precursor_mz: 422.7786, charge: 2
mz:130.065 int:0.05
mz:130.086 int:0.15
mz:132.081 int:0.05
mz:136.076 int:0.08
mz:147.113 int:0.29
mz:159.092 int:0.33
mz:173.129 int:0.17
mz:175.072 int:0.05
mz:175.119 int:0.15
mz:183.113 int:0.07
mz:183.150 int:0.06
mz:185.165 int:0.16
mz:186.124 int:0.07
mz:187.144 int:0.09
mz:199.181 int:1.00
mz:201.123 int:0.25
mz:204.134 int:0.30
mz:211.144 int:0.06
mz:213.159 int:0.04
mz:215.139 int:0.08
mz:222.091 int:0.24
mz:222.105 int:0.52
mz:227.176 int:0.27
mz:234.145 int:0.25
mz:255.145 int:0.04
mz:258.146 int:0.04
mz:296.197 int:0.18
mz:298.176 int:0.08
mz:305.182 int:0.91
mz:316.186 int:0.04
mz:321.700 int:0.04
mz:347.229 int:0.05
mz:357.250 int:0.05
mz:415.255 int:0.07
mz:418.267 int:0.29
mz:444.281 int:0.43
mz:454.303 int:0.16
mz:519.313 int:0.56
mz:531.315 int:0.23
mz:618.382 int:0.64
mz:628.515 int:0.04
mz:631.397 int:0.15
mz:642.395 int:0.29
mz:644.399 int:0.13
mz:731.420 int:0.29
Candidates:
#1 LLVTITGK: 0.99
Molecular formula: C39H73N9O11; Theoretical neutral mass: 843.5430 Da; Precursor mass error: -0.4 ppm; Share of listed intensity explained: 56%; Bond coverage: 6 of 7; Precursor neutral mass: 843.543 Da; Stretches of unproven order: none
Annotation:
mz:130.065 int:0.05 unassigned
mz:130.086 int:0.15 y_1-NH3
mz:132.081 int:0.05 unassigned
mz:136.076 int:0.08 unassigned
mz:147.113 int:0.29 y_1
mz:159.092 int:0.33 unassigned
mz:173.129 int:0.17 unassigned
mz:175.072 int:0.05 unassigned
mz:175.119 int:0.15 unassigned
mz:183.113 int:0.07 unassigned
mz:183.150 int:0.06 unassigned
mz:185.165 int:0.16 int. LV-CO
mz:186.124 int:0.07 y_2-H2O
mz:187.144 int:0.09 int. TI-CO
mz:199.181 int:1.00 a_2
mz:201.123 int:0.25 y_4-NH3++
mz:204.134 int:0.30 y_2
mz:211.144 int:0.06 unassigned
mz:213.159 int:0.04 int. LV
mz:215.139 int:0.08 int. TI
mz:222.091 int:0.24 unassigned
mz:222.105 int:0.52 unassigned
mz:227.176 int:0.27 b_2
mz:234.145 int:0.25 unassigned
mz:255.145 int:0.04 unassigned
mz:258.146 int:0.04 unassigned
mz:296.197 int:0.18 unassigned
mz:298.176 int:0.08 int. TIT-H2O
mz:305.182 int:0.91 y_3
mz:316.186 int:0.04 int. TIT
mz:321.700 int:0.04 unassigned
mz:347.229 int:0.05 unassigned
mz:357.250 int:0.05 unassigned
mz:415.255 int:0.07 int. VTIT
mz:418.267 int:0.29 y_4
mz:444.281 int:0.43 unassigned
mz:454.303 int:0.16 unassigned
mz:519.313 int:0.56 y_5
mz:531.315 int:0.23 unassigned
mz:618.382 int:0.64 y_6
mz:628.515 int:0.04 unassigned
mz:631.397 int:0.15 unassigned
mz:642.395 int:0.29 unassigned
mz:644.399 int:0.13 unassigned
mz:731.420 int:0.29 unassigned

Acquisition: This sample is of Cajanus cajan origin. Peptides were produced with trypsin as the protease. Acquired on Q Exactive HF.